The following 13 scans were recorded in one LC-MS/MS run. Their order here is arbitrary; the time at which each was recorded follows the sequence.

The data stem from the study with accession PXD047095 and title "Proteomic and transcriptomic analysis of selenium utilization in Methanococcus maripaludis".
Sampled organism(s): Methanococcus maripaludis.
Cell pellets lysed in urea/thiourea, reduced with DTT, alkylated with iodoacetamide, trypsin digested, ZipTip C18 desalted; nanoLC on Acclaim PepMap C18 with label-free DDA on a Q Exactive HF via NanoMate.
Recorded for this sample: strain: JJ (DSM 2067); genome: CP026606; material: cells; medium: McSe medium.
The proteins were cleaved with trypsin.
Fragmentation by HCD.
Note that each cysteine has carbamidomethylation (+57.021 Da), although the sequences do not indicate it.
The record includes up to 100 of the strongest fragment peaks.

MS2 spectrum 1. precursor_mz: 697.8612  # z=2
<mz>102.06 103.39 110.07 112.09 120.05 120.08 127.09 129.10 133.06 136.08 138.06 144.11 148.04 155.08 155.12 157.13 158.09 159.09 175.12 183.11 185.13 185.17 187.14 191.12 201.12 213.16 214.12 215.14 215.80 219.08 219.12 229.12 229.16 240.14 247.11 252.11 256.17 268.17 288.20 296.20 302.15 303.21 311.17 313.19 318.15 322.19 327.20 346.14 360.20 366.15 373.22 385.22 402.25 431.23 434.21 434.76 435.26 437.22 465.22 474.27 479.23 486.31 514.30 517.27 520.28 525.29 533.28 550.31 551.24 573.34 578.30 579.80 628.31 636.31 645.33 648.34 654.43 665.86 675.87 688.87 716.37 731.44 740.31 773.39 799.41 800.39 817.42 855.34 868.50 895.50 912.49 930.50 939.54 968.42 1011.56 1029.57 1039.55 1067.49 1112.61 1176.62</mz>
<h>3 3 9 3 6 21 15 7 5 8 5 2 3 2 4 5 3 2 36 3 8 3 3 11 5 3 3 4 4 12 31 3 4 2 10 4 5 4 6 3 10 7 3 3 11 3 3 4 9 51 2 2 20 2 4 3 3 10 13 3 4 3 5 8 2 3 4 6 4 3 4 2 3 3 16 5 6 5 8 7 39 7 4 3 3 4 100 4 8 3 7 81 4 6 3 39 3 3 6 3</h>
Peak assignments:
y1 175.12
y2 288.20
y3 402.25
y4 517.27
y5 645.33
y6 716.37
y7 817.42
y8 930.50
y9 1029.57
y10 1176.62
b2 219.12
b3 366.15
b4 465.22
b5 578.30
y1-NH3 158.09
y3-NH3 385.22
y5-NH3 628.31
y7-H2O 799.41
y7-NH3 800.39
y8-H2O 912.49
y9-H2O 1011.56
y10-CH4SO 1112.61
y10-H2O 2+ 579.80
b3-CH4SO 302.15
b5-CH4SO 514.30
a2 191.12
a4 437.22
a5 550.31
precursor-CH4SO 2+ 665.86
VL-CO internal 185.17
LT-CO internal 187.14
VL internal 213.16
LT internal 215.14
AM(+15.99) internal 219.08
M(+15.99)V internal 247.11
AM(+15.99)V internal 318.15
M(+15.99)VL internal 360.20
AM(+15.99)VL internal 431.23
R-NH3 immonium 112.09
F immonium 120.08
Best candidate: FAM(+15.99)VLTAQDNIR
Probability: 0.99
Eluted at 53.1 min

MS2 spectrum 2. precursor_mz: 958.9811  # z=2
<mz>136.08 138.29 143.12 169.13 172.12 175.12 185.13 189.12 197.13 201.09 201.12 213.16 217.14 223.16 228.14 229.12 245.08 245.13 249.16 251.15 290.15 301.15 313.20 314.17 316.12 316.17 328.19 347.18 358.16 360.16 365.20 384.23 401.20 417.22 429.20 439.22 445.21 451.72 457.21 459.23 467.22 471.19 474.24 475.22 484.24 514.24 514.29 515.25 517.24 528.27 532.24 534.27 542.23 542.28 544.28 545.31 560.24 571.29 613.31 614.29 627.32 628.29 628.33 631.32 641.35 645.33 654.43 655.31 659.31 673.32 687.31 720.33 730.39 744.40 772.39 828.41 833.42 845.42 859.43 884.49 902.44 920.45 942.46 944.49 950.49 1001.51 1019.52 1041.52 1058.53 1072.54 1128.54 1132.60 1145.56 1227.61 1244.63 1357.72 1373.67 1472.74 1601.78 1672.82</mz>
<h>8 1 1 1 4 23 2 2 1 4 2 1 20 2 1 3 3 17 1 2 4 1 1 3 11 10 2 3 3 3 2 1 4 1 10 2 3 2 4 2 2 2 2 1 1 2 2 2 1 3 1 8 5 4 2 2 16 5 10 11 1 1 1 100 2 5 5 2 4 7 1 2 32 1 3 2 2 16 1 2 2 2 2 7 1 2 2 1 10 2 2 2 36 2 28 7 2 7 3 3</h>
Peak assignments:
y1 175.12
y2 290.15
y4 534.27
y5 631.32
y6 730.39
y7 845.42
y8 944.49
y9 1058.53
y10 1145.56
y11 1244.63
y12 1357.72
y13 1472.74
y14 1601.78
y15 1672.82
b2 245.13
b3 316.17
b4 445.21
b5 560.24
b6 673.32
b7 772.39
b8 859.43
b10 1072.54
y4-NH3 517.24
y5-H2O 613.31
y5-NH3 614.29
y10-NH3 1128.54
y11-NH3 1227.61
y15-NH3 2+ 828.41
b5-H2O 542.23
b6-H2O 655.31
a2 217.14
a4 417.22
a5 532.24
a6 645.33
a7 744.40
VP-CO internal 169.13
LA internal 185.13
VP internal 197.13
AE internal 201.09
DI-CO internal 201.12
IV internal 213.16
DI internal 229.12
ED internal 245.08
VSN internal 301.15
LAE internal 314.17
AED internal 316.12
DIV internal 328.19
EDI internal 358.16
PFD internal 360.16
LAED internal 429.20
PPFD internal 457.21
Best candidate: MLAEDIVSNVDVPPFDR
Probability: 0.99
Eluted at 91.2 min

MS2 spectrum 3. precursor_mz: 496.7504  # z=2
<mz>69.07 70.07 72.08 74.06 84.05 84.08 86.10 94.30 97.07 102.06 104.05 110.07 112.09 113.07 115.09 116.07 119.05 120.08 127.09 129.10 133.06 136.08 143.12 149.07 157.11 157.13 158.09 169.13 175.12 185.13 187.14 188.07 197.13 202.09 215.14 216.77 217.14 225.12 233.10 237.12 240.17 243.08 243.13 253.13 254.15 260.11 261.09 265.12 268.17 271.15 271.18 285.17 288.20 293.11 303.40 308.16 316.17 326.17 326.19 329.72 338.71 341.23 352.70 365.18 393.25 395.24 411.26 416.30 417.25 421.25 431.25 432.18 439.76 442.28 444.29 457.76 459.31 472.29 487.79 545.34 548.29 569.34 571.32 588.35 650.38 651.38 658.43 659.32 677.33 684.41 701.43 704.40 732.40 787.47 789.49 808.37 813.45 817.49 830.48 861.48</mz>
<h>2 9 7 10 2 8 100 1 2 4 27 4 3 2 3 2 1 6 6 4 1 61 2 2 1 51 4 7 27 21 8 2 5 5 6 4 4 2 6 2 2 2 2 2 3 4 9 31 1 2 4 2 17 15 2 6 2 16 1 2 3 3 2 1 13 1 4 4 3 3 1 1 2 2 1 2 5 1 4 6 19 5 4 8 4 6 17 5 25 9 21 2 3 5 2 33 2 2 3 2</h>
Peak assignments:
y1 175.12
y2 288.20
y3 417.25
y4 548.29
y5 677.33
y6 808.37
b2 185.13
b3 316.17
y1-H2O 157.11
y1-NH3 158.09
y2-NH3 271.18
y5-H2O 659.32
a2 157.13
EL-CO internal 215.14
EL-H2O internal 225.12
ME-CO internal 233.10
ME-H2O internal 243.08
EL internal 243.13
ME internal 261.09
E-H2O immonium 84.05
L/I immonium 86.10
E immonium 102.06
M immonium 104.05
R-NH3 immonium 112.09
Best candidate: ALMEMELR
Probability: 0.99
Eluted at 56.5 min

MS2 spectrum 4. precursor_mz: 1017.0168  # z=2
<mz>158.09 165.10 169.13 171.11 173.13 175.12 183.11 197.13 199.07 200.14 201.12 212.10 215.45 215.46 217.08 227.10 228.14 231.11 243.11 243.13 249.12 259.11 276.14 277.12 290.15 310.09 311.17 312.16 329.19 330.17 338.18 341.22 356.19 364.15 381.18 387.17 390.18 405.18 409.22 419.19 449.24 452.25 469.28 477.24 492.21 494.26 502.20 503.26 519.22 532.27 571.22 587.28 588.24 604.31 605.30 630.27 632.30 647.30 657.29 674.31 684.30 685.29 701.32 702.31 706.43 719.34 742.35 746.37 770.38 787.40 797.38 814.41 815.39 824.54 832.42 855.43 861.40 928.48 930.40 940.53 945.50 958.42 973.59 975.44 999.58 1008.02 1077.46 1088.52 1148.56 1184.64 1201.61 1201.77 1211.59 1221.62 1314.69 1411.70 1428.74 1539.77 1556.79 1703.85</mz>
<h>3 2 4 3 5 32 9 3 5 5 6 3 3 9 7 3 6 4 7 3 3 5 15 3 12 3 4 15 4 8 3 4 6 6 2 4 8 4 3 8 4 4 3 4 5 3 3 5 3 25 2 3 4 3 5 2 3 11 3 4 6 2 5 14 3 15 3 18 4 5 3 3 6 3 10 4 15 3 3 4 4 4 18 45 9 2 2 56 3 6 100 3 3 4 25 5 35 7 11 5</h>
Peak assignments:
y1 175.12
y2 290.15
y3 419.19
y4 532.27
y5 647.30
y6 746.37
y7 861.40
y8 975.44
y9 1088.52
y10 1201.61
y11 1314.69
y12 1428.74
y13 1556.79
y14 1703.85
b2 201.12
b3 330.17
b4 477.24
b5 605.30
b6 719.34
b7 832.42
b8 945.50
y1-NH3 158.09
y5-NH3 630.27
y8-NH3 958.42
y12-NH3 1411.70
y13-NH3 1539.77
y13-NH3 2+ 770.38
b2-H2O 183.11
b3-H2O 312.16
b5-H2O 587.28
b6-H2O 701.32
b6-NH3 702.31
b7-H2O 814.41
b7-NH3 815.39
b8-NH3 928.48
a2 173.13
a4 449.24
precursor-H2O 2+ 1008.02
SE-H2O internal 199.07
NI-CO internal 200.14
SE internal 217.08
NI internal 228.14
QN internal 243.11
LE internal 243.13
EF-CO internal 249.12
EF-H2O internal 259.11
FQ internal 276.14
EF internal 277.12
NIL internal 341.22
QNI internal 356.19
SEF internal 364.15
EFQ-H2O internal 387.17
FQN internal 390.18
EFQ internal 405.18
QNIL internal 469.28
SEFQ internal 492.21
FQNI internal 503.26
EFQN internal 519.22
Best candidate: ISEFQNILLNDVDLEDR
Probability: 0.99
Eluted at 97.9 min

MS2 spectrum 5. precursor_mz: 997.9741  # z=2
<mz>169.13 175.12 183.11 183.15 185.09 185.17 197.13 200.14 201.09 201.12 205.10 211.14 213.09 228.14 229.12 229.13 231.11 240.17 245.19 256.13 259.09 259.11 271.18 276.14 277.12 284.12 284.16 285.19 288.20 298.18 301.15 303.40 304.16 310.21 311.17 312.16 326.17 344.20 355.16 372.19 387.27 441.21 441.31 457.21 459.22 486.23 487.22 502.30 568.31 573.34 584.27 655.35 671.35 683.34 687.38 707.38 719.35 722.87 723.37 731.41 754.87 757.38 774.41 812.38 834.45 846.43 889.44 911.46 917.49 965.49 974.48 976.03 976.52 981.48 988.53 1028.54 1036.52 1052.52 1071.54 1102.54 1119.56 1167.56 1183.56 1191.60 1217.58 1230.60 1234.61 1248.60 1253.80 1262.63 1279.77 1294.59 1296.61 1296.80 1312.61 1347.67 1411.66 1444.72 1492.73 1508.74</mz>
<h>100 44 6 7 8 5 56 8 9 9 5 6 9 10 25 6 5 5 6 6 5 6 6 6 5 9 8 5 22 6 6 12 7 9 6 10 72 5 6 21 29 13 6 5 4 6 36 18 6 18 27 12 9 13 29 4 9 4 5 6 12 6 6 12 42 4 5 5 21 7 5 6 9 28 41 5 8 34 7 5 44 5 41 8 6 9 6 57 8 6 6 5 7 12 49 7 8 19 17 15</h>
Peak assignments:
y1 175.12
y2 288.20
y3 387.27
y4 502.30
y5 573.34
y6 687.38
y7 834.45
y8 981.48
y9 1052.52
y10 1183.56
y11 1312.61
y12 1411.66
y13 1508.74
y13 2+ 754.87
b2 259.11
b3 372.19
b4 487.22
b5 584.27
b6 683.34
b7 812.38
y2-NH3 271.18
y8-CH4SO 917.49
y9-CH4SO 988.53
y10-CH4SO 1119.56
y11-CH4SO 1248.60
y11-H2O 1294.59
y12-CH4SO 1347.67
y13-CH4SO 1444.72
y13-CH4SO 2+ 722.87
b3-NH3 355.16
a2 231.11
a3 344.20
a4 459.22
a6 655.35
DPV internal 312.16
LDP internal 326.17
PVEM internal 457.21
y13-CH4SO 2+ isotope 723.37
Best candidate: (-17.03)-QFLDPVEMAM(+15.99)FNADVIR
Probability: 0.98
Eluted at 114.9 min

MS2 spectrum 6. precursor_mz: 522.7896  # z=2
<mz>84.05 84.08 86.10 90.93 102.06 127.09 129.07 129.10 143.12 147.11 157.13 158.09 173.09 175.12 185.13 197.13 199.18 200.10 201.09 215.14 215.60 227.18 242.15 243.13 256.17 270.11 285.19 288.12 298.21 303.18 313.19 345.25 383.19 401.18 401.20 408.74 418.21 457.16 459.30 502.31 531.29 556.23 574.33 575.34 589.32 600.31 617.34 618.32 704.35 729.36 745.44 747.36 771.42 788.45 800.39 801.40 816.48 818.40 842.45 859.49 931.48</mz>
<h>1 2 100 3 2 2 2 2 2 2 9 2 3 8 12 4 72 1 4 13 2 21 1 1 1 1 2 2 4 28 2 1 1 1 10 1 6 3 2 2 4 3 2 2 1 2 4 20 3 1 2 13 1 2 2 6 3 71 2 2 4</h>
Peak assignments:
y1 175.12
y3 303.18
y4 418.21
y5 531.29
y6 618.32
y7 747.36
y8 818.40
y9 931.48
b2 227.18
b3 298.21
y1-NH3 158.09
y4-NH3 401.18
y6-H2O 600.31
y7-H2O 729.36
y8-H2O 800.39
a2 199.18
GA internal 129.07
IA-CO internal 157.13
AE-CO internal 173.09
IA internal 185.13
AE internal 201.09
AES-H2O internal 270.11
AES internal 288.12
IAES internal 401.20
E-H2O immonium 84.05
L/I immonium 86.10
E immonium 102.06
Best candidate: LIAESIDGAR
Probability: 0.99
Eluted at 39.2 min

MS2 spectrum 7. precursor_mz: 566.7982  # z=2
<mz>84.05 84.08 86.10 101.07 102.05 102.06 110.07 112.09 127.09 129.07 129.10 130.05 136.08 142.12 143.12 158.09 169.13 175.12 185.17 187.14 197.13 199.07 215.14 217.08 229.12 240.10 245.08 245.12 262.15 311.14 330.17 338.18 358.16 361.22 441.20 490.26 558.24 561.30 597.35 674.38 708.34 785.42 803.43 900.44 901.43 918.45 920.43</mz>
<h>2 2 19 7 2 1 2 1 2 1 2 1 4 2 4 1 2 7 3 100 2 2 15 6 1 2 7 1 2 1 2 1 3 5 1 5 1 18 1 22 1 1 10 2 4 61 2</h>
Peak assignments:
y1 175.12
y2 262.15
y3 361.22
y4 490.26
y5 561.30
y6 674.38
y7 803.43
y8 918.45
b2 215.14
b3 330.17
y1-NH3 158.09
y2-NH3 245.12
y7-H2O 785.42
y8-H2O 900.44
y8-NH3 901.43
b2-H2O 197.13
b4-H2O 441.20
a2 187.14
DE-CO internal 217.08
LD internal 229.12
DE internal 245.08
LDE internal 358.16
E-H2O immonium 84.05
L/I immonium 86.10
E immonium 102.06
R-NH3 immonium 112.09
Best candidate: TLDEIAEVSR
Probability: 0.99
Eluted at 41.4 min

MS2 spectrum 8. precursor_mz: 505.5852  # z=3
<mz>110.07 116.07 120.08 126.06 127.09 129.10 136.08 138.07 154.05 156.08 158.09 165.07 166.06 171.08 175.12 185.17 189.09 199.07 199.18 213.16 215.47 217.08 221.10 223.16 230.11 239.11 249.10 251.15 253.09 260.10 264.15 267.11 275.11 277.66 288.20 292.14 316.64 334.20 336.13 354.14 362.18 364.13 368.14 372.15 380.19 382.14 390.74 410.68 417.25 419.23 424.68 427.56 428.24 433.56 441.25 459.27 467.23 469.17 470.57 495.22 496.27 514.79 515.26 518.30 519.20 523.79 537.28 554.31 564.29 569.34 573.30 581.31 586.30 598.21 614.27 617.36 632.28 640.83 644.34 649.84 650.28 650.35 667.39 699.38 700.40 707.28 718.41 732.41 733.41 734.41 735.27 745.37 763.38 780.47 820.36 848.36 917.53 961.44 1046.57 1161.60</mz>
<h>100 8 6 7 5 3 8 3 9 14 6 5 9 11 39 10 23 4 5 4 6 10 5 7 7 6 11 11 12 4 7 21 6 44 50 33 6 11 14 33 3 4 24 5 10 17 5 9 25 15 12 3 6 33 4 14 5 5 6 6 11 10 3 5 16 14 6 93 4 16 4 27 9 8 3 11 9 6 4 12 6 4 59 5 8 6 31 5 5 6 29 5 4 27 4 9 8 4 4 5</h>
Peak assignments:
y1 175.12
y2 288.20
y3 417.25
y4 554.31
y4 2+ 277.66
y5 667.39
y5 2+ 334.20
y6 780.47
y6 2+ 390.74
y7 917.53
y7 2+ 459.27
y8 1046.57
y8 2+ 523.79
y9 1161.60
y9 2+ 581.31
y10 2+ 649.84
y10 3+ 433.56
b2 217.08
b3 354.14
b4 469.17
b5 598.21
b6 735.27
b6 2+ 368.14
b7 848.36
b7 2+ 424.68
b8 961.44
b10 2+ 614.27
y1-NH3 158.09
y4-NH3 537.28
y8-H2O 2+ 514.79
y10-H2O 2+ 640.83
b2-H2O 199.07
b3-H2O 336.13
a2 189.09
a6 707.28
a7 820.36
HL-CO internal 223.16
EH-CO internal 239.11
EH-H2O internal 249.10
HL internal 251.15
HD internal 253.09
EH internal 267.11
EHL-H2O internal 362.18
EHD-H2O internal 364.13
EHL internal 380.19
EHD internal 382.14
DEHL internal 495.22
HDEH internal 519.20
H immonium 110.07
Best candidate: SEHDEHLIHEIR
Probability: 0.99
Eluted at 36.0 min

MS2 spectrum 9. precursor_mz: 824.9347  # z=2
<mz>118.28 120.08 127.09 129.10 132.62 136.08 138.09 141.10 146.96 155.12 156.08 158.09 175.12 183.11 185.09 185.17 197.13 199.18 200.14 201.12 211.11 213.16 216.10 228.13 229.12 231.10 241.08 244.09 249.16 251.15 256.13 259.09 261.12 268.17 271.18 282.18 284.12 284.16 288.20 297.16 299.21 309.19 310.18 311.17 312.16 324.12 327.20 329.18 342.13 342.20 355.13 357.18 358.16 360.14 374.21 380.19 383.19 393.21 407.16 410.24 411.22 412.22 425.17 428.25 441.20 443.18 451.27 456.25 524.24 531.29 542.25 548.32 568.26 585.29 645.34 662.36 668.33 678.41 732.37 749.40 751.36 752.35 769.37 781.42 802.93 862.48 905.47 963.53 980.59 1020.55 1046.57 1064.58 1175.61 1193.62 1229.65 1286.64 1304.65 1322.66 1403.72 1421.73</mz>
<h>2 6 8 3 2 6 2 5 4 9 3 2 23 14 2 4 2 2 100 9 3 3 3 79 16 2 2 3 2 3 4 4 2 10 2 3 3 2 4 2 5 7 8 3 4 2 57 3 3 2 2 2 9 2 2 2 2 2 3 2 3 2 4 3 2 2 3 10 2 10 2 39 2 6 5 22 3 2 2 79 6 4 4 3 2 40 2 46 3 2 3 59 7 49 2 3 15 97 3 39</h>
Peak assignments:
y1 175.12
y2 288.20
y3 451.27
y4 548.32
y5 662.36
y6 749.40
y7 862.48
y8 963.53
y9 1064.58
y10 1193.62
y11 1322.66
y12 1421.73
b2 228.13
b3 327.20
b4 456.25
b5 585.29
y1-NH3 158.09
y2-NH3 271.18
y4-NH3 531.29
y5-NH3 645.34
y6-NH3 732.37
y9-H2O 1046.57
y10-H2O 1175.61
y11-H2O 1304.65
y12-H2O 1403.72
b2-NH3 211.11
b3-H2O 309.19
b3-NH3 310.18
b5-NH3 568.26
b6-H2O 668.33
b7-H2O 769.37
a2 200.14
a3 299.21
a4 428.25
IS-H2O internal 183.11
LV-CO internal 185.17
IS internal 201.12
LV internal 213.16
VE internal 229.12
ET internal 231.10
EE-H2O internal 241.08
EE internal 259.09
PY internal 261.12
EET-H2O internal 342.13
LVE internal 342.20
VEE internal 358.16
EET internal 360.14
PYL internal 374.21
ISNP internal 412.22
Y immonium 136.08
Best candidate: NLVEETTISNPYLR
Probability: 0.99
Eluted at 70.1 min

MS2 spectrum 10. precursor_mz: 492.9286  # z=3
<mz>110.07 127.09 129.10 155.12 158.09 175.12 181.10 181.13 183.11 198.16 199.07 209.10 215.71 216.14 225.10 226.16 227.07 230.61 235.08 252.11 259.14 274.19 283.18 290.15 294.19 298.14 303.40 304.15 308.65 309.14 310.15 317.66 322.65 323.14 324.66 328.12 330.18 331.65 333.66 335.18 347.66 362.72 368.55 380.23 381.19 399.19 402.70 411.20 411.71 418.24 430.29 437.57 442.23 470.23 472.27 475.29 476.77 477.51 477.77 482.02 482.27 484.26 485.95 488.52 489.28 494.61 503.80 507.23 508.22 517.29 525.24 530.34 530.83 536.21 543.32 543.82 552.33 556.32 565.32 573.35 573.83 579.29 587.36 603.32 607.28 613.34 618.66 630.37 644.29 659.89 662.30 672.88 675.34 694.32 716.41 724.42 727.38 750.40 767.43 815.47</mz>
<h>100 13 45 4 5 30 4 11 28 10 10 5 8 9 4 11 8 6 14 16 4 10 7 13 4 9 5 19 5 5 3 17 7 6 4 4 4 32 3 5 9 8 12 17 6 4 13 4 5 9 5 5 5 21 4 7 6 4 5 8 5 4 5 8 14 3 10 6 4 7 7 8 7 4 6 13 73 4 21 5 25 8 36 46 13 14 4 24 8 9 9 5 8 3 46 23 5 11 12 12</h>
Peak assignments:
y1 175.12
y4 418.24
y5 489.28
y6 603.32
y7 716.41
y8 815.47
y9 2+ 476.77
y12 2+ 613.34
b2 252.11
b5 525.24
b6 662.30
b6 2+ 331.65
b7 2+ 381.19
y1-NH3 158.09
y2-NH3 259.14
y3-NH3 330.18
b2-NH3 235.08
b5-H2O 507.23
b5-NH3 508.22
b6-H2O 644.29
b6-H2O 2+ 322.65
b6-NH3 2+ 323.14
HTA internal 310.15
HTAT internal 411.20
H immonium 110.07
Best candidate: NHTATHVINAAATR
Probability: 0.99
Eluted at 26.6 min

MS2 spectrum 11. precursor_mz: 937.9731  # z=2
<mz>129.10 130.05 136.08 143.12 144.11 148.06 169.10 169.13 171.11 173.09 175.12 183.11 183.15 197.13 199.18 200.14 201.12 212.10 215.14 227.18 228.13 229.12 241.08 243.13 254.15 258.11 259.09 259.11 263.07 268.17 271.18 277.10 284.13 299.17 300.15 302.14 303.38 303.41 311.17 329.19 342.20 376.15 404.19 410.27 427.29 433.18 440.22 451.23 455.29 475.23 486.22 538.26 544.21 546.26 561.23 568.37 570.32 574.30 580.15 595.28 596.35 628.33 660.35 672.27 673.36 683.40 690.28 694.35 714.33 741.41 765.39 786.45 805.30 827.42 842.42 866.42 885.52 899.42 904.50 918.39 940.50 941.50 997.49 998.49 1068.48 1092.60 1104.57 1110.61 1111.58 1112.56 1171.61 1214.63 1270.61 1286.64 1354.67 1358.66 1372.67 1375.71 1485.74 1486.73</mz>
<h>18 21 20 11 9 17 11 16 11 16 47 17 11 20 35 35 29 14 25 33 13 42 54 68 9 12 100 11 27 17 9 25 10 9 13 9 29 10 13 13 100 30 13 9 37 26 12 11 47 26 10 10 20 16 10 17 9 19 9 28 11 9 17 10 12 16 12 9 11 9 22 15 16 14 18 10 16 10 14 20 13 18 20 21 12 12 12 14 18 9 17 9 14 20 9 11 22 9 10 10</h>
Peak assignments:
y1 148.06
y2 277.10
b2 227.18
b3 342.20
b4 455.29
b5 568.37
b6 683.40
b8 940.50
b10 1110.61
b12 1372.67
b13 1485.74
y1-H2O 130.05
y2-H2O 259.09
b10-H2O 1092.60
a2 199.18
a4 427.29
QGL internal 299.17
LM(+15.99)D internal 376.15
GLM(+15.99)D internal 433.18
LDEQ internal 486.22
b13 isotope 1486.73
Best candidate: LLDILDEQGLM(+15.99)DLLEE
Probability: 0.99
Eluted at 121.8 min

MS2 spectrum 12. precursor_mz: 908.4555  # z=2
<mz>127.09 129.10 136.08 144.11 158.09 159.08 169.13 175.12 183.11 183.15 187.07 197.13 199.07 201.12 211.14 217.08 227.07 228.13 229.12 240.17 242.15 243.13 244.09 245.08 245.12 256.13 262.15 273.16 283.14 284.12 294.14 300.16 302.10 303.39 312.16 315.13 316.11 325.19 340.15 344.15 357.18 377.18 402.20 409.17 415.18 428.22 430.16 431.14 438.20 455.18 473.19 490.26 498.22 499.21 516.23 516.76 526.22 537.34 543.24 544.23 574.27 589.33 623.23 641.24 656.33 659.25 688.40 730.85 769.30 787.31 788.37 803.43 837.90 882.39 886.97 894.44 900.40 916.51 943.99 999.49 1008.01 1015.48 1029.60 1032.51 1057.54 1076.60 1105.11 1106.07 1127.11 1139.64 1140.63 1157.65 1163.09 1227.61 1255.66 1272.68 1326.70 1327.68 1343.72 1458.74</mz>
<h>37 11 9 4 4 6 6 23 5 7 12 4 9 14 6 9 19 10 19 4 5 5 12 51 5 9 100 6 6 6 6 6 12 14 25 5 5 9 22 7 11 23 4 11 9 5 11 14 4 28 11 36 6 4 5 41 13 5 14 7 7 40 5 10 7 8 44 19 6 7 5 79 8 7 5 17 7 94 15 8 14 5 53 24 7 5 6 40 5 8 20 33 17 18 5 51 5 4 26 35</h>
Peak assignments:
y1 175.12
y2 262.15
y3 377.18
y4 490.26
y5 589.33
y6 688.40
y7 803.43
y8 916.51
y9 1029.60
y10 1157.65
y11 1272.68
y12 1343.72
y13 1458.74
b2 245.08
b4 473.19
b5 544.23
b6 659.25
b7 787.31
b8 900.40
y1-NH3 158.09
y2-NH3 245.12
y10-H2O 1139.64
y10-NH3 1140.63
y11-NH3 1255.66
y12-NH3 1326.70
b2-H2O 227.07
b3-H2O 340.15
b4-H2O 455.18
b5-H2O 526.22
b6-H2O 641.24
b7-H2O 769.30
b8-H2O 882.39
a2 217.08
a5 516.23
DA-CO internal 159.08
DA internal 187.07
DI-CO internal 201.12
DI internal 229.12
QL internal 242.15
DQ internal 244.09
IDA internal 300.16
DAD internal 302.10
ADQ internal 315.13
DID internal 344.15
DQL internal 357.18
DIDA internal 415.18
ADQL internal 428.22
DADQ internal 430.16
Best candidate: EDIDADQLIDVVLDSR
Probability: 0.99
Eluted at 110.0 min

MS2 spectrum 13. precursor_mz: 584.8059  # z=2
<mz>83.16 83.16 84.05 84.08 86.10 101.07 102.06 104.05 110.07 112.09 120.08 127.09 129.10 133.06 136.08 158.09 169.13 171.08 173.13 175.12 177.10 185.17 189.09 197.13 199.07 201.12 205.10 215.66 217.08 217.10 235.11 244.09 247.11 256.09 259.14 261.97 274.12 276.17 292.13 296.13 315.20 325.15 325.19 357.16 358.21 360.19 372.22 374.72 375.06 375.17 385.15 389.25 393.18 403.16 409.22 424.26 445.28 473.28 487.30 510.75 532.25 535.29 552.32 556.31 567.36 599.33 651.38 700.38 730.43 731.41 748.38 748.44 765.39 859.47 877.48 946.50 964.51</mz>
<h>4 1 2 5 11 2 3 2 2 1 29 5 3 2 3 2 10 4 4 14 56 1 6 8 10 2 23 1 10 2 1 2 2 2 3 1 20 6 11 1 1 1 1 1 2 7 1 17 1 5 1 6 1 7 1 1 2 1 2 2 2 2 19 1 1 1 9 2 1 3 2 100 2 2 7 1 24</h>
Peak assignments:
y1 175.12
y2 276.17
y3 389.25
y4 552.32
y5 651.38
y6 748.44
y6 2+ 374.72
y7 877.48
y8 964.51
b2 205.10
b3 292.13
y1-NH3 158.09
y2-NH3 259.14
y3-NH3 372.22
y4-NH3 535.29
y6-H2O 730.43
y6-NH3 731.41
y7-H2O 859.47
y8-H2O 946.50
b3-H2O 274.12
b4-H2O 403.16
a2 177.10
PV-CO internal 169.13
SE-CO internal 189.09
PV internal 197.13
SE-H2O internal 199.07
SE internal 217.08
FS-H2O internal 217.10
FS internal 235.11
PVY internal 360.19
PVYI internal 473.28
E-H2O immonium 84.05
L/I immonium 86.10
E immonium 102.06
R-NH3 immonium 112.09
F immonium 120.08
Y immonium 136.08
Best candidate: GFSEPVYITR
Probability: 0.99
Eluted at 53.6 min